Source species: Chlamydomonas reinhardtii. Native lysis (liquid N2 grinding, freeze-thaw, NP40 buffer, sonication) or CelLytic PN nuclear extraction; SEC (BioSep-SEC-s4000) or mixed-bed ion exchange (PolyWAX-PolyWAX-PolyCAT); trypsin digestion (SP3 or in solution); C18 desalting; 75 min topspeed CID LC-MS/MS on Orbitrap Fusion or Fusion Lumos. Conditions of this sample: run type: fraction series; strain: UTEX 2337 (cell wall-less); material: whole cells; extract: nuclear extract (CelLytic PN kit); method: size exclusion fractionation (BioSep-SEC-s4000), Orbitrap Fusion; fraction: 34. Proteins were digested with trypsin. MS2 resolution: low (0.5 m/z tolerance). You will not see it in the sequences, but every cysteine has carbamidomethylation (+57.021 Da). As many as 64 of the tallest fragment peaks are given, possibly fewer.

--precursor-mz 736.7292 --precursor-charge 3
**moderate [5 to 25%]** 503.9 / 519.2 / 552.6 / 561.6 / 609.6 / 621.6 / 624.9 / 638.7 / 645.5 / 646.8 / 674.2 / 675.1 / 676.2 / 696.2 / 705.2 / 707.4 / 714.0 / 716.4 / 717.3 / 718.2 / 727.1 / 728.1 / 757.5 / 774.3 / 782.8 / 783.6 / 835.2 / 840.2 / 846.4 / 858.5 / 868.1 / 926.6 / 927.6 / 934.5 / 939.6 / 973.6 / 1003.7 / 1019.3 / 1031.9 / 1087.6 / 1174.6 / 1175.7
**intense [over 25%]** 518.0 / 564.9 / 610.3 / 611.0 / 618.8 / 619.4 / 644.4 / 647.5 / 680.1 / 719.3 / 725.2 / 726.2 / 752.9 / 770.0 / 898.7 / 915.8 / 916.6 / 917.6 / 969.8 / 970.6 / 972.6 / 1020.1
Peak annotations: [(518.0, "b9++"), (561.6, "b10++"), (618.8, "b11++"), (644.4, "y6+"), (645.5, "y6+ 13C"), (647.5, "b12++"), (676.2, "b13++"), (757.5, "y7+"), (840.2, "b16++"), (858.5, "y8+"), (915.8, "y9+"), (939.6, "b18++"), (972.6, "y10+"), (973.6, "y10+ 13C"), (1031.9, "b20++"), (1087.6, "y11+"), (1174.6, "y12+"), (1175.7, "y12+ 13C")]
What it could be:
1. TGKKYTLEISDGGTINAQALK	almost certain, 99%
Modifications: none
Formula: C96H162N26O33
Mass error: -6.3 ppm
Source protein: Citrate synthase (CHLRE_03g149100v5, A0A2K3DVJ7)
Residues: 44-64
Observed mass: 2207.166 Da
Residues the ladder does not order: T1-I9, A17-Q18, A19-L20